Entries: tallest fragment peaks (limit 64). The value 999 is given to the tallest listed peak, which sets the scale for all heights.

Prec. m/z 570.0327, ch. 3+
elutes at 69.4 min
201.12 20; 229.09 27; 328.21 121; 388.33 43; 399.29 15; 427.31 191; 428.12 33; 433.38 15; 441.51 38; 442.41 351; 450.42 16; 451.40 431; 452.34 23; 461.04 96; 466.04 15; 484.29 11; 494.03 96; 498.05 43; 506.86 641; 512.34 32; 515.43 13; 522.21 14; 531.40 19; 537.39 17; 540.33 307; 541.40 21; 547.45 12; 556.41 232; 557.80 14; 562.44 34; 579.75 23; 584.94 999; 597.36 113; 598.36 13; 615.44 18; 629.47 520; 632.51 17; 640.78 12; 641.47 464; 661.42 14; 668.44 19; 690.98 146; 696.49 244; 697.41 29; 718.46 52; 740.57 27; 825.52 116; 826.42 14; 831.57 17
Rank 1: DIVVLGVEK(tmtpro)K(tmtpro)
Estimated confidence: 99%
Next best: none found
Modifications: a TMTpro tag on K9 and a TMTpro tag on K10 | Precursor mass error: -1.7 ppm | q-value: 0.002 | Protein: Proteasome subunit alpha type-7 (PSMA7, O14818) | Residues: 39-48 | Species: Homo sapiens | Precursor neutral mass: 1707.076 Da | Order taken from the database: D1-I2
Matched peaks: 201.12 is a2, 229.09 is b2, 328.21 is b3, 427.31 is b4, 428.12 is b4 iso1, 442.41 is y2^2, 451.40 is y1, 452.34 is y1 iso1, 461.04 is y7^3, 494.03 is y8^3, 506.86 is y3^2, 540.33 is b5, 541.40 is b5 iso1, 556.41 is y4^2, 584.94 is y5^2, 597.36 is b6, 598.36 is b6 iso1, 629.47 is b9^2, 641.47 is y6^2, 690.98 is y7^2, 696.49 is b7, 697.41 is b7 iso1, 740.57 is y8^2, 825.52 is b8, 826.42 is b8 iso1

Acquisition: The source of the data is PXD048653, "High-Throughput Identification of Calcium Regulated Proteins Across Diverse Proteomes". organism=Homo sapiens. Proteome integral solubility alteration (PISA) thermal stability assays were used to find proteins whose thermostability changes with calcium, across human cell lysate, yeast lysate and mouse mitochondria. In these runs, HEK293T lysates treated with EGTA, calcium, magnesium or calcium plus magnesium were heated over a 42-62 °C gradient, and the soluble fractions were TMTpro-multiplexed and fractionated. Conditions of this sample: strain: HEK293T; material: cell lysate, soluble fraction after heating; treatment: thermal gradient 42-62 °C (PISA); fraction: 3. The digest was prepared with trypsin. The spectra come from Orbitrap Eclipse, and fragmentation was by CID. Fragment tolerance: 0.5 m/z.